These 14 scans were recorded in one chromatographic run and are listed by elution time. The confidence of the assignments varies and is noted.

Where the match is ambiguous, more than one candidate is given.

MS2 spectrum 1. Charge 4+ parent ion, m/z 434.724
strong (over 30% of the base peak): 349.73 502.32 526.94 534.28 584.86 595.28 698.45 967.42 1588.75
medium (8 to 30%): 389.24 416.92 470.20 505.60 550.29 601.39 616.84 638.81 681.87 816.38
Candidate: ASSEEHLM(+15.99)HPVLIEK - fairly high, 90%
Fragment matches: 349.73 -> y6++, 389.24 -> y3, 502.32 -> y4, 601.39 -> y5, 616.84 -> y10++, 698.45 -> y6

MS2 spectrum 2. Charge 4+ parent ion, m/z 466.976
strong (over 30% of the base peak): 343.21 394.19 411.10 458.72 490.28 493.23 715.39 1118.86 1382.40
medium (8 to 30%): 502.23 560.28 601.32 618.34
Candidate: HVGHQIDESM(+15.99)PQFPAR - fairly high, 90%
Fragment matches: 343.21 -> y3, 458.72 -> b8++, 490.28 -> y4, 493.23 -> b9-H2O++, 502.23 -> b9++, 601.32 -> y5-NH3, 618.34 -> y5, 715.39 -> y6

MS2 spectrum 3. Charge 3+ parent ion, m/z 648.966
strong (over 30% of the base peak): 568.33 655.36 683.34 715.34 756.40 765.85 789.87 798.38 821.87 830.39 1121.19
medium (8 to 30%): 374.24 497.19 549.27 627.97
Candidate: DGIETHLM(+15.99)M(+15.99)ETSGHGAVK - fairly high, 90%
Fragment matches: 374.24 -> y4, 568.33 -> y6, 655.36 -> y7, 683.34 -> y13-CH4SO++, 715.34 -> y13++, 756.40 -> y8, 765.85 -> y14++, 821.87 -> y15-NH3++, 830.39 -> y15++

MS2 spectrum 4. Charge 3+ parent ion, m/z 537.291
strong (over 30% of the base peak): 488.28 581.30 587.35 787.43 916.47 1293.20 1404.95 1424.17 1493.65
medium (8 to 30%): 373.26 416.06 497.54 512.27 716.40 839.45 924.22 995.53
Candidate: TKDHVIEAEVDVVR - fairly high, 90%
Fragment matches: 488.28 -> y4, 512.27 -> b9++, 581.30 -> b5, 587.35 -> y5, 716.40 -> y6, 787.43 -> y7, 916.47 -> y8

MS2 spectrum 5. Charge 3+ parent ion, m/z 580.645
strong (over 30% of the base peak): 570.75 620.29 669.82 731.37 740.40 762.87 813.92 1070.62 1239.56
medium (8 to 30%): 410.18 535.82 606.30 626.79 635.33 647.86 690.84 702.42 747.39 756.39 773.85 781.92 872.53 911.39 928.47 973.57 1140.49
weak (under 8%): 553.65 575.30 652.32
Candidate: LM(+15.99)GQSHPTGLTNNLLK - fairly high, 90%
Fragment matches: 410.18 -> int. GQSH, 535.82 -> y10++, 606.30 -> b6-CH4SO, 647.86 -> y12++, 702.42 -> y6, 740.40 -> y14++, 781.92 -> y15-CH4SO++, 813.92 -> y15++, 872.53 -> y8, 973.57 -> y9, 1070.62 -> y10

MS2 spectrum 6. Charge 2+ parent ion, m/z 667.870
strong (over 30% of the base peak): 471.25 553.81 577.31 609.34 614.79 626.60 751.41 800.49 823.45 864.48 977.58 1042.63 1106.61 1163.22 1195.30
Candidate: VEELIM(+15.99)DTLKK - fairly high, 90%
Fragment matches: 471.25 -> b4, 553.81 -> y9++, 609.34 -> y10-H2O++, 751.41 -> y6, 800.49 -> y7-CH4SO, 864.48 -> y7, 977.58 -> y8, 1106.61 -> y9

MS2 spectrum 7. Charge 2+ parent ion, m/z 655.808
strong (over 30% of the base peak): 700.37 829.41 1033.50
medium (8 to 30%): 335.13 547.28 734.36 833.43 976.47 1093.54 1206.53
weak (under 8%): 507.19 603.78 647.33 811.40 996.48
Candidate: NYGFEPTETPR - fairly high, 90%
Fragment matches: 335.13 -> b3, 700.37 -> y6, 811.40 -> y7-H2O, 829.41 -> y7, 976.47 -> y8, 1033.50 -> y9

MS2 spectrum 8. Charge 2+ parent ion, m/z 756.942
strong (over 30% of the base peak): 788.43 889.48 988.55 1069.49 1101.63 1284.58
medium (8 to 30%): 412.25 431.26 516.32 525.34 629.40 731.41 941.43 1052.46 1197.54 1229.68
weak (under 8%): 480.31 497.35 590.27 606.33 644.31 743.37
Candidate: LAVQLVTGGSGVNAVK - fairly high, 90%
Fragment matches: 412.25 -> b4, 431.26 -> y4, 497.35 -> a5, 525.34 -> b5, 731.41 -> y8, 788.43 -> y9, 889.48 -> y10, 988.55 -> y11, 1101.63 -> y12, 1229.68 -> y13

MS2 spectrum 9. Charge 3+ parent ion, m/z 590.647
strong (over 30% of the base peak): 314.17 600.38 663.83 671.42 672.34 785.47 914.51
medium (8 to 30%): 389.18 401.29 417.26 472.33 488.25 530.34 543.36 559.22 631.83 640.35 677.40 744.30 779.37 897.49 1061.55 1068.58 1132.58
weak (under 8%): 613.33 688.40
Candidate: AIELPNAM(+15.99)ENAGAALIR - high, 99%
Fragment matches: 314.17 -> b3, 401.29 -> y3, 472.33 -> y4, 543.36 -> y5, 600.38 -> y6, 640.35 -> y13-CH4SO++, 663.83 -> y13-NH3++, 671.42 -> y7, 672.34 -> y13++, 785.47 -> y8, 897.49 -> y9-NH3, 914.51 -> y9, 1061.55 -> y10, 1132.58 -> y11

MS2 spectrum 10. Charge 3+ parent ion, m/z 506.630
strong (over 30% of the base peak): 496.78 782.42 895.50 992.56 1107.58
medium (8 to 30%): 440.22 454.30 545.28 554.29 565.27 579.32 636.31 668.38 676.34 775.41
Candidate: LLALDPLNDVHVAK - fairly high, 90%
Fragment matches: 496.78 -> y9++, 554.29 -> y10++, 668.38 -> y6, 676.34 -> int. PLNDVH, 782.42 -> y7, 895.50 -> y8, 992.56 -> y9, 1107.58 -> y10

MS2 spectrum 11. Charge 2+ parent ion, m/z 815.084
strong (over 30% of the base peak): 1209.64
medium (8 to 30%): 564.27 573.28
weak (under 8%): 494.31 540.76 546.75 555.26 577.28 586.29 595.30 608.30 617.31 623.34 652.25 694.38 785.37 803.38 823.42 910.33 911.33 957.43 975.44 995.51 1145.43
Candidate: no confident match

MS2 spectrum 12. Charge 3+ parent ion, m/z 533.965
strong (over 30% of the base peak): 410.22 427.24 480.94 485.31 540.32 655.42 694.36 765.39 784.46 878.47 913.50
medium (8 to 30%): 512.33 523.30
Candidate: AIQNLFEEGIQLPK - fairly high, 90%
Fragment matches: 427.24 -> b4, 485.31 -> y4, 523.30 -> b5-NH3, 540.32 -> b5, 655.42 -> y6, 784.46 -> y7, 913.50 -> y8

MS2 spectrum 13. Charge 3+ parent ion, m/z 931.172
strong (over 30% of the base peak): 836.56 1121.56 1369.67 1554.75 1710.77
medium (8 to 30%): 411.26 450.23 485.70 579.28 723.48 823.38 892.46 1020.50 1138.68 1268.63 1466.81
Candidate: AIKPTVLIGTSGVGQTFTQDVVETMAK - fairly high, 90%
Fragment matches: 450.23 -> y4, 579.28 -> y5, 723.48 -> b7, 836.56 -> b8, 892.46 -> y8, 1020.50 -> y9, 1121.56 -> y10, 1138.68 -> b12, 1268.63 -> y11, 1369.67 -> y12, 1554.75 -> y14

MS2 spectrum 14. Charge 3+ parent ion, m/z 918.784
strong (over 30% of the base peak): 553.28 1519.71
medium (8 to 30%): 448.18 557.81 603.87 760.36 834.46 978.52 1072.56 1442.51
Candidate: NEFGVWEIFLPNNTDGSPAIPHGSR - low, 60%
Fragment matches: 448.18 -> b4, 553.28 -> y5, 760.36 -> y15++, 834.46 -> y8, 978.52 -> y10, 1519.71 -> y15

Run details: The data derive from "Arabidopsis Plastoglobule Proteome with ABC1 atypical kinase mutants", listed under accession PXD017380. Sampled organism(s): Arabidopsis thaliana. Sample conditions: strain: Col-0; time: 2.5 weeks growth; medium: soil, 16 hour photoperiod. Protease for the digest: trypsin. Data acquired on Q Exactive.